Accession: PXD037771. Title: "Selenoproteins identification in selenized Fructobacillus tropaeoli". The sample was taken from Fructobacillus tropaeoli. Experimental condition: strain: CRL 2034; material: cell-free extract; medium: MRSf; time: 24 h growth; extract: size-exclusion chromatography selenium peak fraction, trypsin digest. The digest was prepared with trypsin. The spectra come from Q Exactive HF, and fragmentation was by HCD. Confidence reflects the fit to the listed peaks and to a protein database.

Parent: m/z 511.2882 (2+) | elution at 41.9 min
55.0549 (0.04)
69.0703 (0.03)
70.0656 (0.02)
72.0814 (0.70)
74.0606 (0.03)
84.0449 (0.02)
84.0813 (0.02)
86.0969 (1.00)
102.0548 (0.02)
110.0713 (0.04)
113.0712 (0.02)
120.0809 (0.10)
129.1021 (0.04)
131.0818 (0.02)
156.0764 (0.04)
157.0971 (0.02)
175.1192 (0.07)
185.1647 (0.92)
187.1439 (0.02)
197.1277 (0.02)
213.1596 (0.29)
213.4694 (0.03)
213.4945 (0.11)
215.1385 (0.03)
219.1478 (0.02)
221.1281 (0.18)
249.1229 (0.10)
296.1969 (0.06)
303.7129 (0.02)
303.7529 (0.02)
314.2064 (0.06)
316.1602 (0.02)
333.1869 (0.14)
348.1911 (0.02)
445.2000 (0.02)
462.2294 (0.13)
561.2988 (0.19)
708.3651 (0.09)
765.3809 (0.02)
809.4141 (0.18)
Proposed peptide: VITFVEGTR
Certainty: almost certain
Mods: none | Mass error: +1.4 ppm | Backbone bonds with an ion: 6 of 8 | Protein: Diadenylate cyclase (dacA, A0A3F3H005) | Position in protein: 28-36 | Protein's organism: Fructobacillus tropaeoli
Ions assigned: imm. V 72.0814; imm. T 74.0606; imm. E-H2O 84.0449; imm. L/I 86.0969; imm. E 102.0548; imm. F 120.0809; y1 175.1192; a2 185.1647; internal IT-CO 187.1439; internal IT-H2O 197.1277; b2 213.1596; internal IT 215.1385; internal TF-CO 221.1281; internal TF 249.1229; b3-H2O 296.1969; b3 314.2064; y3-NH3 316.1602; y3 333.1869; internal TFV 348.1911; y4-NH3 445.2000; y4 462.2294; y5 561.2988; y6 708.3651; y7 809.4141